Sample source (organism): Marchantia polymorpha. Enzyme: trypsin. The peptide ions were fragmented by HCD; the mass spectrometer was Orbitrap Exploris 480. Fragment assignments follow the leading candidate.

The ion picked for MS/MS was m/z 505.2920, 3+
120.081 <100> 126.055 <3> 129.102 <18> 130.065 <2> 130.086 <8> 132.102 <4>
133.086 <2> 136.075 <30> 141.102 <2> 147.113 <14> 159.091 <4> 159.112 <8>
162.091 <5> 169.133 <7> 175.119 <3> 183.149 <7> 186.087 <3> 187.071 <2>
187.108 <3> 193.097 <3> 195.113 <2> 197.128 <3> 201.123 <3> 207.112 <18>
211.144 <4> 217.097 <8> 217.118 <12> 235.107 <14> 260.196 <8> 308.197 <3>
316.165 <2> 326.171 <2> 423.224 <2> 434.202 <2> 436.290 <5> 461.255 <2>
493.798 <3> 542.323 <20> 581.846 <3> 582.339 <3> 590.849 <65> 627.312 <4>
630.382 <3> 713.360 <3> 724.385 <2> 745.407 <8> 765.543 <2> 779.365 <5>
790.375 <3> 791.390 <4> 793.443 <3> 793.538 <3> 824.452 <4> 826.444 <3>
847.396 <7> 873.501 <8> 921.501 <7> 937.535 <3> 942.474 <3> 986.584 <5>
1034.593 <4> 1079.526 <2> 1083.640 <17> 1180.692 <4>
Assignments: y1 at 147.113; y2 at 260.196; y5 at 630.382; y6 at 745.407; y7 at 873.501; y8 at 986.584; y8 2+ at 493.798; y9 at 1083.640; y9 2+ at 542.323; y10 at 1180.692; y10 2+ at 590.849; b2 at 235.107; y1-H2O at 129.102; y1-NH3 at 130.086; y10-H2O 2+ at 581.846; y10-NH3 2+ at 582.339; b2-H2O at 217.097; b3-H2O at 316.165; a2 at 207.112; SV-CO internal at 159.112; VP-CO internal at 169.133; PL-CO internal at 183.149; SV internal at 187.108; PP internal at 195.113; VP internal at 197.128; PL internal at 211.144; PPL internal at 308.197; PPLK internal at 436.290; immonium F at 120.081
Proposed sequence: FSVPPLKDELQLK
Certainty: 99%
Modifications: none | Theoretical neutral mass: 1512.8552 Da | Precursor error: -0.7 ppm | Taxon: Marchantia polymorpha | Cleavage: one end was not made by the enzyme | Order not fixed by the main ion series: F1-S2, E9-Q11